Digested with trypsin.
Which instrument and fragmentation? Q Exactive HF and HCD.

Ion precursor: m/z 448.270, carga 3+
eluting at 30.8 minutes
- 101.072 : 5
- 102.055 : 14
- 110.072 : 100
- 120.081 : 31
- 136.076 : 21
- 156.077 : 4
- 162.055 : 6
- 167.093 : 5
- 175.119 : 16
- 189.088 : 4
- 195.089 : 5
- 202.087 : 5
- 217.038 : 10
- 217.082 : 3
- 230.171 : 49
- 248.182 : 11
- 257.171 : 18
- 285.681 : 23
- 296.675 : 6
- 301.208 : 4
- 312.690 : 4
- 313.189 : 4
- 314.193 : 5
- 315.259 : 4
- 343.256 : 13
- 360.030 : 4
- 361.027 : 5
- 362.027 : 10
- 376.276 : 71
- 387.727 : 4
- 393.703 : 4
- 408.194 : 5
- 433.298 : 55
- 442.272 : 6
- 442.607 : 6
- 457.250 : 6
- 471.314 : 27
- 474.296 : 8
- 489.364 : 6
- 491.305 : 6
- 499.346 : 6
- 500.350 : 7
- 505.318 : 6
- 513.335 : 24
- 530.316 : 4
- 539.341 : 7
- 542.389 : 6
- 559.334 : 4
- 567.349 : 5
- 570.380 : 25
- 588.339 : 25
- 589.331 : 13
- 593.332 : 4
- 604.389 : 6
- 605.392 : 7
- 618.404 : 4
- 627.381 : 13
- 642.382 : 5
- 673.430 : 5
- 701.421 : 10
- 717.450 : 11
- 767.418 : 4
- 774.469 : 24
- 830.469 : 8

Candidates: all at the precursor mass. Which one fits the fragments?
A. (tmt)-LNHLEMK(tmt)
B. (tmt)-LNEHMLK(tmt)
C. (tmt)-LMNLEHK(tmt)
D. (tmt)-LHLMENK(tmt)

Result: C, (tmt)-LMNLEHK(tmt). b and y ions matched in the spectrum: 2 for A, 3 for B, 9 for C and 2 for D.

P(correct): 99%
Peaks accounted for:
102.055 imm. E
110.072 imm. H
230.171 intact tag
257.171 y2++
312.690 y3-H2O++
315.259 a1
343.256 b1
376.276 y1
474.296 b2
513.335 y2
588.339 b3
642.382 y3
673.430 a4
701.421 b4
830.469 b5